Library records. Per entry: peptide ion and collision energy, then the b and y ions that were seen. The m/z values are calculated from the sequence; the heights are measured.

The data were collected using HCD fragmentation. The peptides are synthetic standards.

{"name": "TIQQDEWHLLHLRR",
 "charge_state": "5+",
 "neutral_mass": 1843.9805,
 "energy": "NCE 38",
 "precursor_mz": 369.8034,
 "peak_list": [[175.119, 100, "y1"], [215.139, 34, "b2"], [222.656, 6, "y3++"], [291.185, 37, "y4++"], [315.535, 29, "y7+++"], [331.220, 5, "y2"], [343.198, 10, "b3"], [347.727, 47, "y5++"], [404.269, 81, "y6++"], [444.304, 12, "y3"], [472.799, 72, "y7++"], [565.838, 9, "y8++"], [581.363, 12, "y4"], [630.360, 3, "y9++"], [694.447, 11, "y5"], [807.531, 5, "y6"]]}

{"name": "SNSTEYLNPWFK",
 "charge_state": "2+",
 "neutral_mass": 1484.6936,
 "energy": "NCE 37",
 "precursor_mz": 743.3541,
 "peak_list": [[147.113, 16, "y1"], [202.082, 64, "b2"], [289.114, 11, "b3"], [294.181, 47, "y2"], [480.261, 17, "y3"], [577.313, 100, "y4"], [691.356, 23, "y5"], [804.440, 16, "y6"], [967.504, 19, "y7"], [1096.546, 8, "y8"], [1197.594, 4, "y9"], [1284.626, 3, "y10"]]}

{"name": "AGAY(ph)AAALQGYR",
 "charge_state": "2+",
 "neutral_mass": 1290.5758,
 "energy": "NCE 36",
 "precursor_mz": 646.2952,
 "peak_list": [[129.066, 25, "b2"], [175.119, 16, "y1"], [200.103, 30, "b3"], [338.182, 5, "y2"], [395.204, 32, "y3"], [443.133, 38, "b4"], [514.170, 17, "b5"], [523.262, 40, "y4"], [585.207, 10, "b6"], [636.346, 53, "y5"], [656.244, 3, "b7"], [707.383, 83, "y6"], [778.421, 92, "y7"], [849.458, 100, "y8"], [1092.487, 33, "y9"], [1163.525, 3, "y10"], [1220.546, 1, "y11"]]}